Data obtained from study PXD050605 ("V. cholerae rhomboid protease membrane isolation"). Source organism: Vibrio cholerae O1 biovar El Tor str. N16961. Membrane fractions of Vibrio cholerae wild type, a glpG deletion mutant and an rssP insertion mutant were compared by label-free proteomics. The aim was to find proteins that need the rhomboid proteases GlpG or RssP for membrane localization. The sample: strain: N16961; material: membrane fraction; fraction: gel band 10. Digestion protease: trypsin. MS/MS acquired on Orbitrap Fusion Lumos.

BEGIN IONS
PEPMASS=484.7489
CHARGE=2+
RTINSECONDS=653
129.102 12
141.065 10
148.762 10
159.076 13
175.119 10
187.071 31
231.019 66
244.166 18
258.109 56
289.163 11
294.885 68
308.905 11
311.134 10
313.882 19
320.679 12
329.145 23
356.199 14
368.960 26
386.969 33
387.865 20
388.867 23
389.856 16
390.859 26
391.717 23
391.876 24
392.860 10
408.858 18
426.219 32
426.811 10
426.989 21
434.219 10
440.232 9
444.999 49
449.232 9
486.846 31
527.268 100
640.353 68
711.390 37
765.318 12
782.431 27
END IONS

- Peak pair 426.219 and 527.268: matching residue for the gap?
  The spacing of 101.049 matches threonine (T), whose residue mass is 101.048.

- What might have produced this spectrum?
  ADAALTHNR, probability 99%

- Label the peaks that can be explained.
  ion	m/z
y1+	175.119
y2+	289.163
y3+	426.219
y4+	527.268
y5+	640.353
y5++	320.679
y6+	711.390
y6++	356.199
y7+	782.431
y7++	391.717
y8++	449.232
b2+	187.071
b3+	258.109
b4+	329.145
b4-H2O+	311.134
a2+	159.076

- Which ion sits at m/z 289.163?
  The identity of the m/z 289.163 peak is y2+: the last 2 residues (NR), charge 1+.